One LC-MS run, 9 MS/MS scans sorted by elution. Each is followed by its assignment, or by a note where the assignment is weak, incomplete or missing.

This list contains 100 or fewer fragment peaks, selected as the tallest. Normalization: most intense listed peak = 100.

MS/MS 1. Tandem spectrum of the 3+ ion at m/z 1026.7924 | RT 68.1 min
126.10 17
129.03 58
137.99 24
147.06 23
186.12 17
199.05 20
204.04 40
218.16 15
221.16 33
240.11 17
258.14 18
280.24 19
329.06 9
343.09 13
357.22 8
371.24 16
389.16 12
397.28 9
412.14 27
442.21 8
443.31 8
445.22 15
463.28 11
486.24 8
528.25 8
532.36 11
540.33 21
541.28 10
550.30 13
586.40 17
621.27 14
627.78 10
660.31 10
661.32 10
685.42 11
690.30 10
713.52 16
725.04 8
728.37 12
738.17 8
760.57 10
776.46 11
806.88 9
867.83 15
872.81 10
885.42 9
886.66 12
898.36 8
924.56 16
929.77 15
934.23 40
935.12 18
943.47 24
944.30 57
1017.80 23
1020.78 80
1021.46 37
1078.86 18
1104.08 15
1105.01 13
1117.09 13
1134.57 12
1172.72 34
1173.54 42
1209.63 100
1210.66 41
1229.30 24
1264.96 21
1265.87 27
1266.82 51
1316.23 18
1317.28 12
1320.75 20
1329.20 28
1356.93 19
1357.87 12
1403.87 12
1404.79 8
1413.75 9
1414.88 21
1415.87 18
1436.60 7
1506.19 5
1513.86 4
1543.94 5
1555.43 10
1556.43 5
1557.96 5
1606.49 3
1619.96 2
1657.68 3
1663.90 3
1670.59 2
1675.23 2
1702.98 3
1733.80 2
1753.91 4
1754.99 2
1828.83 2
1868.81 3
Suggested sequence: EYKEAIHDMNFSNEDMIREFDNMAK as its M+1 isotope (95%)
Assignments:
y1-H2O: 129.03
y1: 147.06
y2: 218.16
y4-H2O: 445.22
y4: 463.28
b4-H2O or y13-H2O+++: 532.36
b4: 550.30
b5: 621.27
y10++: 627.78
y11++: 685.42
b17+++ or b11++: 690.30
y13++: 806.88
y22+++: 886.66
precursor-H2O+++: 1020.78
y19++: 1172.72
y20++: 1229.30
y21++: 1264.96
y22++: 1329.20
y15-H2O: 1828.83

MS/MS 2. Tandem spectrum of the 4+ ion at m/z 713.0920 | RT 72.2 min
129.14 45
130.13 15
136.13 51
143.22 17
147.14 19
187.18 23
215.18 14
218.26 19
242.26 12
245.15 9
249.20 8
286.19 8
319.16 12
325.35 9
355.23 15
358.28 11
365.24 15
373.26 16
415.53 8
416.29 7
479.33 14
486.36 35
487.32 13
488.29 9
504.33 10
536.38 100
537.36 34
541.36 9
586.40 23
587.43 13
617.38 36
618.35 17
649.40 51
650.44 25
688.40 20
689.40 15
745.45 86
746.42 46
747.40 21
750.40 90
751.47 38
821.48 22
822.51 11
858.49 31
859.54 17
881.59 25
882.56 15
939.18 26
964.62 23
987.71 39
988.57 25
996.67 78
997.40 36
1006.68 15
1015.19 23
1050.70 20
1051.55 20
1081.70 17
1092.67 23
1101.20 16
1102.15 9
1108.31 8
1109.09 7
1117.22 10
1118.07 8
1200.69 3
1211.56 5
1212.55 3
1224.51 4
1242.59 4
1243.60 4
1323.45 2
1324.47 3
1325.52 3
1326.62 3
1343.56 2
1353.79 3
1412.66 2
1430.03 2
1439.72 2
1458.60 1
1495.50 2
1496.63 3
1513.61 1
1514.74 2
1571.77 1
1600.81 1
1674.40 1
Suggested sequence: none found

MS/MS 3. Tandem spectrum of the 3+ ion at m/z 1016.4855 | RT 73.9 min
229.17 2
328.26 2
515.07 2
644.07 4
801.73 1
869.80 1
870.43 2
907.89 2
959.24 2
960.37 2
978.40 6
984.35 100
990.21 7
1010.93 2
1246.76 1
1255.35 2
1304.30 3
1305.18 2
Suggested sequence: VEVLPQARAS[Phospho]WESLDEEWRAPQAGSR (60%); else VEVLPQARASWES[Phospho]LDEEWRAPQAGSR (15%); else VEVLPQARASWESLDEEWRAPQAGS[Phospho]R (5%)
The site of the modification is ambiguous.
Assignments under the best match:
b2: 229.17
b3: 328.26
y11++: 644.07
y16++: 959.24
y22++: 1304.30

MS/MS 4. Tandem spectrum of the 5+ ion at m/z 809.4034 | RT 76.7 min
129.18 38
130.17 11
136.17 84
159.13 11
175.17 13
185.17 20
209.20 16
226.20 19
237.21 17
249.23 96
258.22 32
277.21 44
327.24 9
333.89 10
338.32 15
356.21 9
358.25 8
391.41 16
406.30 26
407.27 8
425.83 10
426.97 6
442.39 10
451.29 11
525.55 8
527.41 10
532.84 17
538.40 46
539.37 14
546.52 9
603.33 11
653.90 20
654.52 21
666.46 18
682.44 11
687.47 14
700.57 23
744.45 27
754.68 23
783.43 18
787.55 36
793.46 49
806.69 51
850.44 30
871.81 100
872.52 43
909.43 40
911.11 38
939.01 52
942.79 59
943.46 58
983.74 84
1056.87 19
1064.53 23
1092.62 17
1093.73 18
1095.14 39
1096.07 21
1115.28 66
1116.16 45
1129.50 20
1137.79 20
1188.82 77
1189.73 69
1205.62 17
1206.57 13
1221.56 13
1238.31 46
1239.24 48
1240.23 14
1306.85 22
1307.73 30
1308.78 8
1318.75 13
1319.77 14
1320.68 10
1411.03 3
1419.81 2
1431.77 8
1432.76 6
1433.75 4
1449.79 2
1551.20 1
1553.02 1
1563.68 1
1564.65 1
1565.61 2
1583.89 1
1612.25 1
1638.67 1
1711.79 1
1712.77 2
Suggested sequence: LYELNKDSELLIHVFPCVPE[-18.0106]RPGM[+15.9949]PCPGEDKSIYR (35%)
Assignments:
imm. Y: 136.17
y1: 175.17
y3++: 226.20
a2: 249.23
b2: 277.21
y5++: 333.89
y2: 338.32
y6++: 391.41
b3: 406.30
b3 iso1: 407.27
y3: 451.29
y9++: 532.84
y4: 538.40
y4 iso1: 539.37
b10++: 603.33
y5: 666.46
b6-NH3: 744.45
y14++: 783.43
y23+++: 871.81
y24+++: 909.43
y28+++: 1056.87
y9: 1064.53
b9: 1092.62
y29+++: 1095.14
y20++: 1115.28
y30+++: 1137.79
y21++: 1188.82
b10: 1205.62
b10 iso1: 1206.57
y22++: 1238.31
y23++: 1306.85
b23-H2O++: 1307.73
b11: 1318.75
y25++: 1419.81
b12: 1431.77
b12 iso1: 1432.76

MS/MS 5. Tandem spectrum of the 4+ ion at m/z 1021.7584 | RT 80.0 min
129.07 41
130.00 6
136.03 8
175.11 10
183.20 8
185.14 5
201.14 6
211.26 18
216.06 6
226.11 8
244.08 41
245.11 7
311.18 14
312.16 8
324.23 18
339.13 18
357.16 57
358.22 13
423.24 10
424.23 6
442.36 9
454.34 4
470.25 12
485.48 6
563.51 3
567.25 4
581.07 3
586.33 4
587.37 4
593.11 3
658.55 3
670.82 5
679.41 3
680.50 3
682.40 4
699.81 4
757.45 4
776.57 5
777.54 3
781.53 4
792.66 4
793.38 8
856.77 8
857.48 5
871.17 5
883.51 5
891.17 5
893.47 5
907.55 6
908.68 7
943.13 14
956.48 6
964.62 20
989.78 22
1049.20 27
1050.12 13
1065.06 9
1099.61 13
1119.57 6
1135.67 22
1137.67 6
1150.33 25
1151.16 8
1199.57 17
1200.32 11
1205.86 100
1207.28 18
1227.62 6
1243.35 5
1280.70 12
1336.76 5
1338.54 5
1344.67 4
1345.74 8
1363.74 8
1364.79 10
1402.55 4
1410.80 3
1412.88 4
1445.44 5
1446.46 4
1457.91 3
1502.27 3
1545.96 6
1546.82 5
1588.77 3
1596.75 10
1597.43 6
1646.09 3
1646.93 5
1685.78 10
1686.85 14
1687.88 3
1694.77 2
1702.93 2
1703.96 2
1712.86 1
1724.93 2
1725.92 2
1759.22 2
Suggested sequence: ENIIPLLVTSNSDQ[Deamidated]FLTTPDGDEKDITQDNSELKHR (35%); else ENIIPLLVTSN[Deamidated]SDQFLTTPDGDEKDITQDNSELKHR (10%)
The site of the modification is ambiguous.
Assignments under the best match:
y1: 175.11
a2: 216.06
b2-H2O: 226.11
b2: 244.08
b3-H2O: 339.13
b3: 357.16
b3 iso1: 358.22
y3-NH3: 423.24
y7++ or a4: 442.36
b4: 470.25
b5: 567.25
y11++: 670.82
b6: 680.50
y5: 682.40
b7: 793.38
y7: 883.51
y16++: 943.13
y18++: 1049.20
y28+++: 1065.06
y19++: 1099.61
y30+++: 1135.67
y20++: 1150.33
y32+++: 1205.86
y10: 1227.62
y23++: 1344.67
y28++: 1596.75
y14: 1712.86

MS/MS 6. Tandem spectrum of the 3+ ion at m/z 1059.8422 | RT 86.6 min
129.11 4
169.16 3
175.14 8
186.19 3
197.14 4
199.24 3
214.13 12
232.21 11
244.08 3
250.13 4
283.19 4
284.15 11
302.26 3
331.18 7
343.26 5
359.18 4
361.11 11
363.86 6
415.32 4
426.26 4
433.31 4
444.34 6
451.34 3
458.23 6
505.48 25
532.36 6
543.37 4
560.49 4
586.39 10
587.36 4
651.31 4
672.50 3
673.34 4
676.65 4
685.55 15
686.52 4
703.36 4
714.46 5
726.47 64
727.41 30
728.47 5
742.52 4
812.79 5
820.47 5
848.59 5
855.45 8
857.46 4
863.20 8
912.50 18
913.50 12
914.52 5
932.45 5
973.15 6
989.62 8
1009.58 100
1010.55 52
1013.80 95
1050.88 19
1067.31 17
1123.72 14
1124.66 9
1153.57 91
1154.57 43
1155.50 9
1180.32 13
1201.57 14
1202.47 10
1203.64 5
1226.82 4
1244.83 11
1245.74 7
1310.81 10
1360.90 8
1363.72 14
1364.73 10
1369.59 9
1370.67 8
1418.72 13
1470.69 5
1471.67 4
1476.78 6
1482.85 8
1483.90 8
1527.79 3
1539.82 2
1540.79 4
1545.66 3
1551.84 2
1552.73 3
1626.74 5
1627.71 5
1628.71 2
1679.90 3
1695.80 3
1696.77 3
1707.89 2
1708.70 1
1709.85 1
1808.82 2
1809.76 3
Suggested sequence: VNEDT[-18.0106]M[+15.9949]ELIRGPDGVCIPCQPGEPGQLVGR (25%); else VNED[-18.0106]TM[+15.9949]ELIRGPDGVCIPCQPGEPGQLVGR (5%)
The site of the modification is ambiguous.
Assignments under the best match:
y1: 175.14
a2: 186.19
b2-NH3: 197.14
b2: 214.13
y2: 232.21
y3: 331.18
b3: 343.26
y7++: 363.86
y4-H2O: 426.26
y4: 444.34
b4: 458.23
y10++: 505.48
y7: 726.47
y7 iso1: 727.41
y8: 855.45
y9: 912.50
y9 iso1: 913.50
y10: 1009.58
y10 iso1: 1010.55
b23++: 1226.82
y26++: 1360.90
y28++: 1482.85
y29++: 1539.82

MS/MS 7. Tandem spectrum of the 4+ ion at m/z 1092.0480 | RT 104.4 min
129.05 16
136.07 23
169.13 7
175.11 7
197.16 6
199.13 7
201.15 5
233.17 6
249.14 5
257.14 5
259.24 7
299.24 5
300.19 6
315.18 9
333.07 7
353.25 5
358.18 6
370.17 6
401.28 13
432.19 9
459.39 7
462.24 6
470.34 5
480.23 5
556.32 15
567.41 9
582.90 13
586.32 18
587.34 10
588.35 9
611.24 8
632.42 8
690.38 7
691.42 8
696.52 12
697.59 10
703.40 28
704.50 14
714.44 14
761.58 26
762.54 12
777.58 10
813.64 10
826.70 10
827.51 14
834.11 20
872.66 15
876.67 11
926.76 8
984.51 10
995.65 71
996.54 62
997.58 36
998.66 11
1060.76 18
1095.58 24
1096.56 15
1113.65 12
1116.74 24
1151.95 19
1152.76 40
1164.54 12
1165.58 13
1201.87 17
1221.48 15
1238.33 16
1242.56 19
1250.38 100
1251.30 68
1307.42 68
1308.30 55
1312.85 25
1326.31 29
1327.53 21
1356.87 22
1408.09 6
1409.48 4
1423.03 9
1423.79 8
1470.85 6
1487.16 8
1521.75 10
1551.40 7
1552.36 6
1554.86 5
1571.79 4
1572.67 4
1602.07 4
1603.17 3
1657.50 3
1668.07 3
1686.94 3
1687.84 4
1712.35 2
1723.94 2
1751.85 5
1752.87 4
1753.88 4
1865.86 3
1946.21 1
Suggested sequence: KQLWFPSNYVEEMVNPVALEPEREHLDENSPLGDLLR as its M+1 isotope (98%)
Assignments:
b2++: 129.05
imm. Y: 136.07
y1: 175.11
y3++: 201.15
b2: 257.14
b3-NH3: 353.25
b3: 370.17
y3: 401.28
b4: 556.32
b9++: 582.90
b10++: 632.42
b5: 703.40
b5 iso1: 704.50
b12++: 761.58
y22+++: 834.11
b14++: 876.67
y9: 984.51
y17++: 995.65
y10-H2O: 1095.58
y10-H2O iso1: 1096.56
y10: 1113.65
y19++: 1116.74
y20++: 1151.95
b9: 1164.54
b29+++: 1165.58
y21++: 1201.87
y22++: 1250.38
y23++: 1307.42
y24++: 1356.87
b12: 1521.75
y27++: 1551.40
b14: 1751.85
b14 iso1: 1752.87
b15: 1865.86

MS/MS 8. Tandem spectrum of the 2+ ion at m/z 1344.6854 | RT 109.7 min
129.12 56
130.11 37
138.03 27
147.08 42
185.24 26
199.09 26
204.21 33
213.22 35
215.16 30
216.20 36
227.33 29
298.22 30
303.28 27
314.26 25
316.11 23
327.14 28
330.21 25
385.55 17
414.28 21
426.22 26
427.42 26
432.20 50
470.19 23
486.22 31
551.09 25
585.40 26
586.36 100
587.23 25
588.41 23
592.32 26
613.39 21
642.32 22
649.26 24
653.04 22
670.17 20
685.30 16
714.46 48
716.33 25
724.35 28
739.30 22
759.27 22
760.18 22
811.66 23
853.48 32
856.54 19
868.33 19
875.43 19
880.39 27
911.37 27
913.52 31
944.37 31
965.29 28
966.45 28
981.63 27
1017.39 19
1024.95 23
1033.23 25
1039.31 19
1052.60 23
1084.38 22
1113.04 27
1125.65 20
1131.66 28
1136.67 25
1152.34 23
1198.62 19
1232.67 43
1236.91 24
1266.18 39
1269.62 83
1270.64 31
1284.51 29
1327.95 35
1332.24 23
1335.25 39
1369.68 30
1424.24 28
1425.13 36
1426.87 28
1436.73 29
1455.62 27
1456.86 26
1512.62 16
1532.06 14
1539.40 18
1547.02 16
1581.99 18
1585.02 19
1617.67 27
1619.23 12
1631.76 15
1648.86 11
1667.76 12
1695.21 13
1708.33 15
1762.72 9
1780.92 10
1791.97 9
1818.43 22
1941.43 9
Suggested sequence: VLTLWFDYGHWPDVNEALVEGVK as its M+1 isotope (98%)
Assignments:
y1-H2O: 129.12
y1: 147.08
a2: 185.24
b2: 213.22
y3: 303.28
b3: 314.26
y4: 432.20
a5: 585.40
b5: 613.39
b7: 875.43
b10: 1232.67
y12: 1269.62
y12 iso1: 1270.64
precursor-H2O++: 1335.25
y13: 1455.62
y15-H2O: 1631.76

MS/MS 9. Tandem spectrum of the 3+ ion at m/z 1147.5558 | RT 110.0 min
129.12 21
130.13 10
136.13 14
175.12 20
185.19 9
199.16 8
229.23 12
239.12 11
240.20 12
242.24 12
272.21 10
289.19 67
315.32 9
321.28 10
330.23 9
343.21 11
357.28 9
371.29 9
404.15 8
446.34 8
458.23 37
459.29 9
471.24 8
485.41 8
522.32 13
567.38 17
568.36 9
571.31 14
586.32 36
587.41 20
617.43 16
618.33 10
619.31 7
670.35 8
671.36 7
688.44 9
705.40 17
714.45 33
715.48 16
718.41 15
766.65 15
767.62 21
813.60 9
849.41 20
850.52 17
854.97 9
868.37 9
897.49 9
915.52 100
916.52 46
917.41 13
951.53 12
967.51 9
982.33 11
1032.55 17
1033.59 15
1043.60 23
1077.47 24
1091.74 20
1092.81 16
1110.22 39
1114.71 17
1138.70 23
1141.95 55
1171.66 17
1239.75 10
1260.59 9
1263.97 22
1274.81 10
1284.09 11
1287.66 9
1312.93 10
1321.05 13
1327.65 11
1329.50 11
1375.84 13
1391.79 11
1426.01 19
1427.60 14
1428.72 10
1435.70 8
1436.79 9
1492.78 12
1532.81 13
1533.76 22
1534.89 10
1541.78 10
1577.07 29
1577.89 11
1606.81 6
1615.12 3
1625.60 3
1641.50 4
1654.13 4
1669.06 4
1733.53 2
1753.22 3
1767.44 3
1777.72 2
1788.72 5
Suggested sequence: RGEDLFMCM[+15.9949]DIQLVE[-18.0106]ALCGFQKPISTLDNR (25%); else RGEDLFMCM[+15.9949]D[-18.0106]IQLVEALCGFQKPISTLDNR (5%)
The site of the modification is ambiguous.
Assignments under the best match:
a1: 129.12
y1: 175.12
y2: 289.19
b3: 343.21
y3: 404.15
b4: 458.23
b4 iso1: 459.29
y9++: 522.32
b5: 571.31
y10++ or y16-H2O+++: 586.32
y5: 618.33
y12++ or y6-NH3: 688.44
y6: 705.40
b6: 718.41
b7: 849.41
y8-H2O: 897.49
y8: 915.52
y8 iso1: 916.52
y9: 1043.60
precursor-H2O+++: 1141.95
y10: 1171.66
y23-H2O++: 1287.66
b11: 1327.65
y12: 1375.84
a12: 1427.60
y25++: 1435.70
b28++: 1577.07

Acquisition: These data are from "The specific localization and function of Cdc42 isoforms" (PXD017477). organism=Homo sapiens. Recorded for this sample: strain: HEK; material: cell lysate; extract: GFP-Trap immunoprecipitation, on-bead trypsin/LysC digest; time: 2 days after transfection. Protease: trypsin. Run on Orbitrap Fusion, fragmented with HCD. Fragment m/z values are accurate only to about 0.5.